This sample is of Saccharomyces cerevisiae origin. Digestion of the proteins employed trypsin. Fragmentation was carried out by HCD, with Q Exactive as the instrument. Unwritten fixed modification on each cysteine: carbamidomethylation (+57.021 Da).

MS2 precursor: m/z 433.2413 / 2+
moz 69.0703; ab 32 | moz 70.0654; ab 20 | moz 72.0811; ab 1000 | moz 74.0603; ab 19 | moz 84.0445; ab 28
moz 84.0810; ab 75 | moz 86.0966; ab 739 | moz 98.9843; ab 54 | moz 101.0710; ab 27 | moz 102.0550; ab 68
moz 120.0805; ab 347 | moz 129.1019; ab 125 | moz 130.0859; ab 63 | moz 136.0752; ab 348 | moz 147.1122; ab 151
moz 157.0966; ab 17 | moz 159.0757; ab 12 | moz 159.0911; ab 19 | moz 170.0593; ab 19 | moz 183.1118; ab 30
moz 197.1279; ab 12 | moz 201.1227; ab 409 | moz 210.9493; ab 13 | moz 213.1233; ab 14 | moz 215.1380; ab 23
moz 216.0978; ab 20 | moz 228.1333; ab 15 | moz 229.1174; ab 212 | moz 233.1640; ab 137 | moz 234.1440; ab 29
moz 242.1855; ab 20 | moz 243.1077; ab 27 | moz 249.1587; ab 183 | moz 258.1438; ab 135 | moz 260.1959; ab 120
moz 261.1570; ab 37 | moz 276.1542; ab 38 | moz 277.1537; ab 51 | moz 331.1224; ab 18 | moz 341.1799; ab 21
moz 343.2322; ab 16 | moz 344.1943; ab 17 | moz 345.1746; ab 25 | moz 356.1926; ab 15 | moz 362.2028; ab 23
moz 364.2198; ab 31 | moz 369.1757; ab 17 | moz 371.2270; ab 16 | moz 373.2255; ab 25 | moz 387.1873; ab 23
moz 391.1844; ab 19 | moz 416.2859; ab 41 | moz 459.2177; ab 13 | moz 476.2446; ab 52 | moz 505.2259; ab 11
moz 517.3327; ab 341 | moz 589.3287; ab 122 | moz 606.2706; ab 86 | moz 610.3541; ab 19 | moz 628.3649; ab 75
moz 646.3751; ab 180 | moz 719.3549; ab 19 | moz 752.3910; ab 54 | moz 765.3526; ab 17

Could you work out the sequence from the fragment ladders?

The precursor m/z of 433.2413 at charge 2+ translates to a neutral mass of 864.468 Da.

From the C-terminus, the y series, with water plus one proton (19.018) as its origin:
y1 147.1122: +128.0944 = K
y2 234.1440: +87.0318 = S
y3 362.2028: +128.0588 = Q
y4 476.2446: +114.0418 = N
y5 589.3287: +113.0841 = L/I
y6 752.3910: +163.0623 = Y
Spacing between the final y ion and MH+: 113.08 = L/I

Record: peptide IYLNQSK, matched; mass 864.471 Da, calculated. The masses do not tell L from I, so that choice is not read from the ladders.

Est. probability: 0.99
Peak annotations: 147.1122 [y1], 234.1440 [y2], 362.2028 [y3], 476.2446 [y4], 589.3287 [y5], 752.3910 [y6], 277.1537 [b2], 129.1019 [y1-H2O], 130.0859 [y1-NH3], 344.1943 [y3-H2O], 345.1746 [y3-NH3], 459.2177 [y4-NH3], 249.1587 [a2], 356.1926 [int(LNQ)], 84.0445 [imm Q-NH3], 84.0810 [imm K-NH3], 86.0966 [imm L/I], 101.0710 [imm Q], 136.0752 [imm Y]